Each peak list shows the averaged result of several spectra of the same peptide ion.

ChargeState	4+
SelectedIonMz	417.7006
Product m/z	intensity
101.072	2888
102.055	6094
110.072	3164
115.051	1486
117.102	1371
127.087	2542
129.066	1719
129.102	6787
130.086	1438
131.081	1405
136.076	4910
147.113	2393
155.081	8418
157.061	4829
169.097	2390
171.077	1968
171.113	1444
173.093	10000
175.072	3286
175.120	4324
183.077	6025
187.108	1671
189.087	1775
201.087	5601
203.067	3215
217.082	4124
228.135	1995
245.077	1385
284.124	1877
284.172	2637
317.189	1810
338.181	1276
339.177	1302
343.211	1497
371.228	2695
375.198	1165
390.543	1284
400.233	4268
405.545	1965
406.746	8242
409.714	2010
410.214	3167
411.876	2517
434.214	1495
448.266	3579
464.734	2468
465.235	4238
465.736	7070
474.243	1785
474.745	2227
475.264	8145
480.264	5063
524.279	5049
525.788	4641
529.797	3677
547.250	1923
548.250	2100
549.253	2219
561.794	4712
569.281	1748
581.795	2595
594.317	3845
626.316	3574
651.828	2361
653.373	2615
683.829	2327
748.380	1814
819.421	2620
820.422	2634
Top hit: AETDEYM[+15.9949]AGGKRPAR (very high)
Modified residues: oxidation on M7 | Formula: C68H110N22O25S | Calculated mass: 1666.7733 Da | Matched intensity: 36% | Bonds covered: 9 of 14
Fragment ions:
102.055: imm. E
136.076: imm. Y
173.093: a2
175.120: y1
183.077: b2-18
201.087: b2
284.124: b3-18
343.211: y3
371.228: y7^2
406.746: y8^2
448.266: y9-64^2
480.264: y9^2
529.797: y10-64^2
561.794: y10^2
594.317: y11-64^2
626.316: y11^2
651.828: y12-64^2
683.829: y12^2

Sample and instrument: Sample from Escherichia coli. The spectra were recorded with HCD fragmentation.